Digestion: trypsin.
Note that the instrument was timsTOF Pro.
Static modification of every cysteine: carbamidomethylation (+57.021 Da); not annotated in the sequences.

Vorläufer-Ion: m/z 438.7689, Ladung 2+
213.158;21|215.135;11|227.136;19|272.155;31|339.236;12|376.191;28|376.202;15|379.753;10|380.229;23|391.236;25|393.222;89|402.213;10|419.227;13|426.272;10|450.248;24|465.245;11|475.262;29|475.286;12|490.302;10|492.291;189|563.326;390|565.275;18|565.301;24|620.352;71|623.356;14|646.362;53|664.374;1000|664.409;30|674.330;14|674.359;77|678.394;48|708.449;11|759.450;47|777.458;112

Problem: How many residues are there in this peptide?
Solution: The peptide has 8 residues.

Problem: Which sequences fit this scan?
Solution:
1) VLTAVFAR, 0.99

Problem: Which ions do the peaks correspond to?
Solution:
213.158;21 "b2+"|215.135;11 "n/a"|227.136;19 "n/a"|272.155;31 "n/a"|339.236;12 "n/a"|376.191;28 "n/a"|376.202;15 "n/a"|379.753;10 "n/a"|380.229;23 "y7-H2O++"|391.236;25 "n/a"|393.222;89 "y3+"|402.213;10 "n/a"|419.227;13 "int(TAVF)"|426.272;10 "n/a"|450.248;24 "n/a"|465.245;11 "n/a"|475.262;29 "y4-NH3+"|475.286;12 "n/a"|490.302;10 "n/a"|492.291;189 "y4+"|563.326;390 "y5+"|565.275;18 "n/a"|565.301;24 "n/a"|620.352;71 "n/a"|623.356;14 "n/a"|646.362;53 "y6-H2O+"|664.374;1000 "y6+"|664.409;30 "n/a"|674.330;14 "n/a"|674.359;77 "n/a"|678.394;48 "n/a"|708.449;11 "n/a"|759.450;47 "y7-H2O+"|777.458;112 "y7+"

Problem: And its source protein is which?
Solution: Hypoxanthine-guanine phosphoribosyltransferase (CCNA_02297, A0A0H3CA25), residues 142 to 149.

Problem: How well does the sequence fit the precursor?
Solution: The calculated m/z is 438.7687, so the error is +0.4 ppm.

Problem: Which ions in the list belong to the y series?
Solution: y3, y4, y5, y6 and y7.

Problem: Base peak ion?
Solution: The ion at m/z 664.374 is y6+, corresponding to the last 6 residues (TAVFAR), charge 1+.